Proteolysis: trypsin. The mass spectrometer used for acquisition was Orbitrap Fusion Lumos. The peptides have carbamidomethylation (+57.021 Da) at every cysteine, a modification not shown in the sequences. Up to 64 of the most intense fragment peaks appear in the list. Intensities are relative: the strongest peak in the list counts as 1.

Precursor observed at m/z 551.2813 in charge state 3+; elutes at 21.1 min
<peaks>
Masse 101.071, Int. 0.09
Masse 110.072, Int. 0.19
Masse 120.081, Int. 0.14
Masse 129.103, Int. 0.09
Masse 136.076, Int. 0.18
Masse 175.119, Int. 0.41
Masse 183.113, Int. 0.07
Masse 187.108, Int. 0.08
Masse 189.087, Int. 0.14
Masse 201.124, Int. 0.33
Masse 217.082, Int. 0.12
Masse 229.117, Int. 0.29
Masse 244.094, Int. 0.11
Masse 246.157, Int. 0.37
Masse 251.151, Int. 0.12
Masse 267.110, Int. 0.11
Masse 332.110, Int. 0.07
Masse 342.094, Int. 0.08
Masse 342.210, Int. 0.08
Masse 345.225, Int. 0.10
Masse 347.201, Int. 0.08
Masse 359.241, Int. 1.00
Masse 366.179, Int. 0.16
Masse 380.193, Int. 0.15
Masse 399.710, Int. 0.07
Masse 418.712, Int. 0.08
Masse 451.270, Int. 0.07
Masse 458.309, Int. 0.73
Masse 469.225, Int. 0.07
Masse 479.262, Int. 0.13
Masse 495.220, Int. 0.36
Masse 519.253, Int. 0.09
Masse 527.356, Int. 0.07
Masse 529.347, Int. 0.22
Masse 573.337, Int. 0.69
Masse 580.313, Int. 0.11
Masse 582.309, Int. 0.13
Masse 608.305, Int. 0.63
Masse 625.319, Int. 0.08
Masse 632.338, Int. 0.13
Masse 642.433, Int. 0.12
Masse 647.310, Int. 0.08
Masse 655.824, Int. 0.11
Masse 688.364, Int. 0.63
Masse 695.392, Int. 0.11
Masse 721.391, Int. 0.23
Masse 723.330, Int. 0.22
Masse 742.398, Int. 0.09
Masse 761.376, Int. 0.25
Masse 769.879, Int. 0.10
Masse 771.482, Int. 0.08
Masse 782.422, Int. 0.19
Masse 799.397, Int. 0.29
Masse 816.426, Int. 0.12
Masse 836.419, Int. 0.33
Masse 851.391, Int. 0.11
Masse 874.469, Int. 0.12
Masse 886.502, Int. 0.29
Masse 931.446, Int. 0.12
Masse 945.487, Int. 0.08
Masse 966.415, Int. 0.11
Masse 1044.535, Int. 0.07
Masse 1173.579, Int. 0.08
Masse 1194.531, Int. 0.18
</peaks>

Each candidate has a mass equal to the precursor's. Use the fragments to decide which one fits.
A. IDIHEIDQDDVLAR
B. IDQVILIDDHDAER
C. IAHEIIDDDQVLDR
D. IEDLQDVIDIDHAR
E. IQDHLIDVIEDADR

A fits best. The counts of b and y ions that match are 19 for A, 3 for B, 2 for C, 3 for D and 2 for E.

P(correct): 0.99
Peak identities: imm Q 101.071, imm H 110.072, y1 175.119, a2 201.124, b2 229.117, int. DQ 244.094, y2 246.157, int. IH 251.151, int. HE 267.110, y3 359.241, int. DIH 366.179, int. IHE 380.193, y7-H2O²⁺ 399.710, b7²⁺ 418.712, a4 451.270, y4 458.309, b4 479.262, int. DIHE 495.220, y5 573.337, a5 580.313, b5 608.305, y11²⁺ 655.824, y6 688.364, b6 721.391, y13²⁺ 769.879, y7-NH3 799.397, y7 816.426, b7 836.419, y8 931.446, y9 1044.535, y10 1173.579, b10 1194.531